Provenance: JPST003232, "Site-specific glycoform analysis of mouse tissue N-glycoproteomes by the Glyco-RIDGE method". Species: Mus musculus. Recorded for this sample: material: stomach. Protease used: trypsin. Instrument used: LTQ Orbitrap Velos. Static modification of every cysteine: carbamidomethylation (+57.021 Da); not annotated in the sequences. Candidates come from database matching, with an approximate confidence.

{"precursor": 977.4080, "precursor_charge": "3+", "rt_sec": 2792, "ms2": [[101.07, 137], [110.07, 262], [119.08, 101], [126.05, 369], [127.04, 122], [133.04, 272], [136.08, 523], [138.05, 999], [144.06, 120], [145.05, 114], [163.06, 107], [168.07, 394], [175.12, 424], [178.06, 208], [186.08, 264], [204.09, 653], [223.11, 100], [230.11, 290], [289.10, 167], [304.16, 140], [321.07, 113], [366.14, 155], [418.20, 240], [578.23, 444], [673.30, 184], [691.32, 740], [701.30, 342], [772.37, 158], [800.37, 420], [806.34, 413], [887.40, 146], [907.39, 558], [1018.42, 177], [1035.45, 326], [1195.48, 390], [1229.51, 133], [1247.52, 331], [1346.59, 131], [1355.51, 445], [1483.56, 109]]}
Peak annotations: 691.32 -> y5, 907.39 -> y7, 136.08 -> immonium Y, 1355.51 -> y10, 578.23 -> y4, 175.12 -> y1, 800.37 -> b7, 806.34 -> y6, 1195.48 -> y9, 701.30 -> b6, 1247.52 -> b12, 1035.45 -> y8, 230.11 -> int(TQ), 133.04 -> immonium C(cam), 110.07 -> immonium H, 418.20 -> y3, 673.30 -> y5-H2O, 1018.42 -> y8-NH3, 289.10 -> int(QC), 772.37 -> a7, 887.40 -> b8, 304.16 -> y2, 101.07 -> immonium Q, 1229.51 -> b12-H2O, 1346.59 -> b13, 321.07 -> int(CC), 1483.56 -> y11, 223.11 -> a2
Proposed peptide: YSQQGHVSSGSEVTQCCQTDLCNER, 99%
Mods: only the fixed ones
Chemical formula: C114H180N38O47S3
Monoisotopic mass: 2929.2025 Da
Precursor mass error: -0.1 ppm
Share of listed intensity explained: 69%
Source protein: Lymphocyte antigen 6D (Ly6d, P35459)
Organism: Mus musculus
Measured neutral mass: 2929.202 Da
Termini: one end was not made by the enzyme
Stretches of unproven order: Y1-H6, S9-E12